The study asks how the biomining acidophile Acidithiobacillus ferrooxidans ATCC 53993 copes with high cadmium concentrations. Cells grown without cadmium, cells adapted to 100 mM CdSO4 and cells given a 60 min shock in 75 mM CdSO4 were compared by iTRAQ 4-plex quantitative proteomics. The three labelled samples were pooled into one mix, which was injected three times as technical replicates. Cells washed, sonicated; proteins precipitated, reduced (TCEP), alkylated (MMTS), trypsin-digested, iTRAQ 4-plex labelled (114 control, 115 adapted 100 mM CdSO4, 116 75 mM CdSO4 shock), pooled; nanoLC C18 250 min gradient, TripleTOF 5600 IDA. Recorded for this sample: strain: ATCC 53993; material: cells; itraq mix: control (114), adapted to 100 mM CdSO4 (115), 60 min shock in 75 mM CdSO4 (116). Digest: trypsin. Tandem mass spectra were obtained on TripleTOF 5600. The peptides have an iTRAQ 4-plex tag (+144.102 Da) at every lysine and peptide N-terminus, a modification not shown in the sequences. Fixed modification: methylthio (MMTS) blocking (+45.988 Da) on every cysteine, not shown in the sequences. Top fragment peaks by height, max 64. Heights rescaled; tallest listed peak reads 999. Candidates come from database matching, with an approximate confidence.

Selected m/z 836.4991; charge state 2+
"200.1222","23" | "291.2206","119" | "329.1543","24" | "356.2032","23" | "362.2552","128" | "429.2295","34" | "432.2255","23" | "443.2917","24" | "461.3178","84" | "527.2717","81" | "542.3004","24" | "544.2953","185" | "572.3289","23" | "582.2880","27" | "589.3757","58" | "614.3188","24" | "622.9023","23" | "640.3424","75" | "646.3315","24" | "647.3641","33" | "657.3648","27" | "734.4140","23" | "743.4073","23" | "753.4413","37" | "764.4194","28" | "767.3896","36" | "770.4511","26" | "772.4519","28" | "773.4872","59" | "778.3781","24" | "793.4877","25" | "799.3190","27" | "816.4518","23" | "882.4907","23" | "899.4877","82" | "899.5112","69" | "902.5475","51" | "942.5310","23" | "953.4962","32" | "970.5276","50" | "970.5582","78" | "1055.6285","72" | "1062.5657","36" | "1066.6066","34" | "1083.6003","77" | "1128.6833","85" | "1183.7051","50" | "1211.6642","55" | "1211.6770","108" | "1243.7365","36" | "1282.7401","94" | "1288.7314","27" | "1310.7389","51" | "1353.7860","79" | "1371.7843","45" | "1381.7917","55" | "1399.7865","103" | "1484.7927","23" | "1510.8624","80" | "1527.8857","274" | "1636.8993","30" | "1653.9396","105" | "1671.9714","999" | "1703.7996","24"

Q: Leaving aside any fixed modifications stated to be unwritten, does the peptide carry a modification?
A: None.

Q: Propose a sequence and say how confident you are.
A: {"RQDLLEAIQVAK": "99%"}

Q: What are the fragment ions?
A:
291.2206 y1+ +K
362.2552 y2+ +A
461.3178 y3+ +V
589.3757 y4+ +Q
773.4872 y6+ +AI
902.5475 y7+ +E
1243.7365 y10+ +DLL
1371.7843 y11+ +Q
544.2953 b3+ +RQD
770.4511 b5+ +LL
899.5112 b6+ +E
970.5582 b7+ +A
1211.6770 b9+ +IQ
1310.7389 b10+ +V
1381.7917 b11+ +A
1353.7860 y11-H2O+
527.2717 b3-NH3+
640.3424 b4-NH3+
753.4413 b5-NH3+
882.4907 b6-NH3+
1066.6066 b8-NH3+
647.3641 b10-NH3++

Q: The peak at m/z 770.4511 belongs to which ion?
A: The identity of the m/z 770.4511 peak is b5+: the first 5 residues (RQDLL), charge 1+.

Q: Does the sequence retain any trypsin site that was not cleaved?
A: 1 in total, after R1.

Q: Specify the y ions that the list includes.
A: y1, y2, y3, y4, y6, y7, y10 and y11.

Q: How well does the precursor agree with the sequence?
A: -5.2 ppm, based on a calculated m/z of 836.5034.